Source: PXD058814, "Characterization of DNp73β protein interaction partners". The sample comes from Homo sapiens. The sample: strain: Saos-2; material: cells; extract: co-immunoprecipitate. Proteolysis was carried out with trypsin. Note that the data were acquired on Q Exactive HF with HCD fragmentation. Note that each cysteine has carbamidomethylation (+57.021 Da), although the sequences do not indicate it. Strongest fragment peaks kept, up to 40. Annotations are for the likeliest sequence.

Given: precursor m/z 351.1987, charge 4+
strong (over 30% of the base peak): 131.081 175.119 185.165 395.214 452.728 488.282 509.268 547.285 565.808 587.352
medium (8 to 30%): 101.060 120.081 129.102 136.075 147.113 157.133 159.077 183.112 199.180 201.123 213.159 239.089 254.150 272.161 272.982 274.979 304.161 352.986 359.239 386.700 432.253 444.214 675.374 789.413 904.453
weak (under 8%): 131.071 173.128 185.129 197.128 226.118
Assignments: 175.119 y1 +R, 304.161 y2 +E, 432.253 y3 +K, 547.285 y4 +D, 675.374 y5 +K, 789.413 y6 +N, 395.214 y6²⁺, 904.453 y7 +D, 452.728 y7²⁺, 509.268 y8²⁺ +L, 565.808 y9²⁺ +L, 201.123 b2 +IS, 272.161 b3 +A, 386.700 y6-NH3²⁺, 444.214 y7-NH3²⁺, 183.112 b2-H2O, 254.150 b3-H2O, 173.128 a2, 131.081 internal SA-CO, 157.133 internal AL-CO, 159.077 internal SA, 185.129 internal AL
Leading candidate: ISALLDNKDKER
Conf.: 99%
Modifications: none | Mass error: +2.4 ppm | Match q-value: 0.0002 | From protein: Protein phosphatase 1 regulatory subunit 12B (PPP1R12B, O60237) | Protein positions: 477-488 | Measured neutral mass: 1400.766 Da | Order not shown by the fragments: I1-S2